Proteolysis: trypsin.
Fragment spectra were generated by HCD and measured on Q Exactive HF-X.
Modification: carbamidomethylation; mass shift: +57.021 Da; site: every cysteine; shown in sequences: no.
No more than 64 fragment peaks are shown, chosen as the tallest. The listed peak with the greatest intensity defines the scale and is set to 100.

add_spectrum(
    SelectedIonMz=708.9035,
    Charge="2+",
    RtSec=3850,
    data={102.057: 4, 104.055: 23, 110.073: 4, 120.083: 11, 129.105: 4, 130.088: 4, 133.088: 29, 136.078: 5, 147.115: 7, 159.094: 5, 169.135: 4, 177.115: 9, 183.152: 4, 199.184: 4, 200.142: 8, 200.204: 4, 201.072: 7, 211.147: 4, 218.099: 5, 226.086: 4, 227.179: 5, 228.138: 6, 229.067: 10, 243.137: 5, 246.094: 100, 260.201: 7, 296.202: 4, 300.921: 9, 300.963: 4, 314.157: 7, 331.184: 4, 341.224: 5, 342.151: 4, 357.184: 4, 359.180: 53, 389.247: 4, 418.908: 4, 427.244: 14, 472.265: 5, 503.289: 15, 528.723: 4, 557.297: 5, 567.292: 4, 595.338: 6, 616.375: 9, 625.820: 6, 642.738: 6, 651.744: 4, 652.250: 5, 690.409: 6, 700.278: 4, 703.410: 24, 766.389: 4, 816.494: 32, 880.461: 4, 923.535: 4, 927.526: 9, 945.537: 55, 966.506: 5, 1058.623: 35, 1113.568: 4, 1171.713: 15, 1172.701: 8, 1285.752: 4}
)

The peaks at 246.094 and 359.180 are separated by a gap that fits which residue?
The gap amounts to 113.086; the matching residue is leucine or isoleucine (L/I) at residue mass 113.084.

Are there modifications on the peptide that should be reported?
No, nothing to report.

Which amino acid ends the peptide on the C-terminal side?
Lysine, i.e. K.

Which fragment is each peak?
102.057 -> immonium E | 104.055 -> immonium M | 129.105 -> y_1-18 | 130.088 -> y_1-17 | 147.115 -> y_1 | 199.184 -> int(LL-28) | 200.142 -> int(NL-28) | 218.099 -> a_2 | 227.179 -> int(LL) | 228.138 -> int(NL) | 229.067 -> b_2-17 | 243.137 -> int(LE) | 246.094 -> b_2 | 260.201 -> y_2 | 331.184 -> a_3 | 341.224 -> int(NLL) | 342.151 -> b_3-17 | 357.184 -> int(LNE) | 359.180 -> b_3 | 389.247 -> y_3 | 472.265 -> b_4 | 503.289 -> y_4 | 616.375 -> y_5 | 703.410 -> y_6 | 816.494 -> y_7 | 927.526 -> y_8-18 | 945.537 -> y_8 | 1058.623 -> y_9 | 1171.713 -> y_10 | 1285.752 -> y_11

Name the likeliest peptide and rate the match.
MNLLELSLNELK
Reliability: confident

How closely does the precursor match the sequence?
Theory gives m/z 708.8920; the error is then +16.3 ppm.